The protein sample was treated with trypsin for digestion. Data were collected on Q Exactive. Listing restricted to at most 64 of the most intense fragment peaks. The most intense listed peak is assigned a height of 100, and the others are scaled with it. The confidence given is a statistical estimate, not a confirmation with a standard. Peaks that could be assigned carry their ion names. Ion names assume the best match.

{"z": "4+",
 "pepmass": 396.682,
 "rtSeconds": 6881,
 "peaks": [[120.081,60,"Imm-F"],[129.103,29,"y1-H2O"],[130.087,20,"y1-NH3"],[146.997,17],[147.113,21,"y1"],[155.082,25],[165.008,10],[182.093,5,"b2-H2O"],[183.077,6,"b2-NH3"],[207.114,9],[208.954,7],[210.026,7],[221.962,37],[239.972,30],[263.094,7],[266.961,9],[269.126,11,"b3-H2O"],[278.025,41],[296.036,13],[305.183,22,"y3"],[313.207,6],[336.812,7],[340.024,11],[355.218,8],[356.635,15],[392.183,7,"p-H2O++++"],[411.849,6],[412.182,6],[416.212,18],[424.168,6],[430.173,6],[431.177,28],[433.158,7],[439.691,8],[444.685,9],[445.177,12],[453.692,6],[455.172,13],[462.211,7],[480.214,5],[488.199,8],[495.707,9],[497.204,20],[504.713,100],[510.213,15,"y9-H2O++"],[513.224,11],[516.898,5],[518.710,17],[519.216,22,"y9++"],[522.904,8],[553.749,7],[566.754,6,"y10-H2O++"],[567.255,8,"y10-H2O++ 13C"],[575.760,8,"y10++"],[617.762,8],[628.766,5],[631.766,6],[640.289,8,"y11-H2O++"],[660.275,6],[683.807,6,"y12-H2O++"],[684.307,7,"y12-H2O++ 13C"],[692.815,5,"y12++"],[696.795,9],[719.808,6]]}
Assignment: QASFISSFFPEGTK with a calcium ion in place of two protons (+37.947 Da); the site is not settled
Reliability: possible